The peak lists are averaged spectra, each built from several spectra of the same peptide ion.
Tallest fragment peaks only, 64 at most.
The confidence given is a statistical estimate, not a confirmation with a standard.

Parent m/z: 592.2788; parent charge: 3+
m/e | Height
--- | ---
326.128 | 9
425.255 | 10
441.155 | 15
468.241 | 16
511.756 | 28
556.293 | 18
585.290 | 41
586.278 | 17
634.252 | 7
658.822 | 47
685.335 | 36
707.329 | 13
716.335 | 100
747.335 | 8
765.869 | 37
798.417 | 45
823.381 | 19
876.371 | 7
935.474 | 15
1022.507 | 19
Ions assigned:
| m/z | ion |
|---|---|
| 716.34 | y11++ |
| 658.82 | y10++ |
| 798.42 | y6+ |
| 585.29 | y9++ |
| 765.87 | y12++ |
| 685.34 | y5+ |
| 511.76 | y8++ |
| 1022.51 | y8+ |
| 823.38 | y13++ |
| 556.29 | y4+ |
| 468.24 | y7++ |
| 935.47 | y7+ |
| 441.16 | b4-H2O+ |
| 707.33 | y11-H2O++ |
| 425.26 | y3+ |
| 326.13 | b3-H2O+ |
Top candidate: EDVDFFSHLEMHLR
Confidence: almost certain, 99%
Not ruled out: none in contention
PTMs: none | Formula: C79H115N21O24S | Intensity explained: 92% | Bonds covered: 11 of 13

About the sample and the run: Derived from Zea mays. Fragmentation was carried out by CID.